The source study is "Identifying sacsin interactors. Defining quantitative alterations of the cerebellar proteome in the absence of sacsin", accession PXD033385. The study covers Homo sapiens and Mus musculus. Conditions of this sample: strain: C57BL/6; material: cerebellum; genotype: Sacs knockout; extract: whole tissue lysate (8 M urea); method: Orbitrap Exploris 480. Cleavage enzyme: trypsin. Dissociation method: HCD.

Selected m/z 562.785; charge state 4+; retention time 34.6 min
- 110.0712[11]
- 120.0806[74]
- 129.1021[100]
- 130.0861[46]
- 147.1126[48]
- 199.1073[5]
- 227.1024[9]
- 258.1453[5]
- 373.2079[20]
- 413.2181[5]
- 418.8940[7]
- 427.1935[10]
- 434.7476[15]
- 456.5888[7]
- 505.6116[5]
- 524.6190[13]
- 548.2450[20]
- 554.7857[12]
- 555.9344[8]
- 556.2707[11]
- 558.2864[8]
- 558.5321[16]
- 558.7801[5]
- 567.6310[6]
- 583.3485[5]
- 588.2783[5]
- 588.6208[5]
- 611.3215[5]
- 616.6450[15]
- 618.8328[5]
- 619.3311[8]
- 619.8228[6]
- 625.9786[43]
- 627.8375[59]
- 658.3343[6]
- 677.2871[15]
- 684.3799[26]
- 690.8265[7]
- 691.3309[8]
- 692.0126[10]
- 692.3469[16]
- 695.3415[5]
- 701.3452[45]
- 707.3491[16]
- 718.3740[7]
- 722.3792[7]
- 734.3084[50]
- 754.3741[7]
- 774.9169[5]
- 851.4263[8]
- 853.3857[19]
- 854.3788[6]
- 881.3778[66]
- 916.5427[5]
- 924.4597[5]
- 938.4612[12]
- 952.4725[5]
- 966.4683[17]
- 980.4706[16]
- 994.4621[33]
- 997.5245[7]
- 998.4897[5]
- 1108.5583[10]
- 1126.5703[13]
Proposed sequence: FREDEGFIKEEERPLPEK
ID confidence: 99%
Runners-up: none in contention
PTMs: none; Matched intensity: 83%; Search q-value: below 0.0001; Neutral mass: 2247.111 Da; Stretches of unproven order: F1-D4, E12-R13
Labelled peaks:
- 110.0712[11] none
- 120.0806[74] Imm-F
- 129.1021[100] y1-H2O
- 130.0861[46] y1-NH3
- 147.1126[48] y1
- 199.1073[5] internal PE-CO
- 227.1024[9] internal PE
- 258.1453[5] y2-H2O
- 373.2079[20] y3
- 413.2181[5] none
- 418.8940[7] y10+++
- 427.1935[10] none
- 434.7476[15] y7++
- 456.5888[7] y11+++
- 505.6116[5] y12+++
- 524.6190[13] y13+++
- 548.2450[20] b4
- 554.7857[12] y9-H2O++
- 555.9344[8] b13+++
- 556.2707[11] b13+++ iso1
- 558.2864[8] precursor-H2O++++
- 558.5321[16] precursor-NH3++++
- 558.7801[5] precursor-NH3++++ iso1
- 567.6310[6] y14+++
- 583.3485[5] y5
- 588.2783[5] b14+++
- 588.6208[5] none
- 611.3215[5] none
- 616.6450[15] none
- 618.8328[5] y10-H2O++
- 619.3311[8] y10-NH3++
- 619.8228[6] none
- 625.9786[43] b15+++
- 627.8375[59] y10++
- 658.3343[6] b16+++
- 677.2871[15] b5
- 684.3799[26] y11++
- 690.8265[7] b11++
- 691.3309[8] b11++ iso1
- 692.0126[10] none
- 692.3469[16] none
- 695.3415[5] none
- 701.3452[45] b17+++
- 707.3491[16] none
- 718.3740[7] none
- 722.3792[7] none
- 734.3084[50] b6
- 754.3741[7] none
- 774.9169[5] none
- 851.4263[8] none
- 853.3857[19] a7
- 854.3788[6] none
- 881.3778[66] b7
- 916.5427[5] none
- 924.4597[5] none
- 938.4612[12] b15++
- 952.4725[5] none
- 966.4683[17] a8
- 980.4706[16] none
- 994.4621[33] b8
- 997.5245[7] y8
- 998.4897[5] none
- 1108.5583[10] y9-H2O
- 1126.5703[13] y9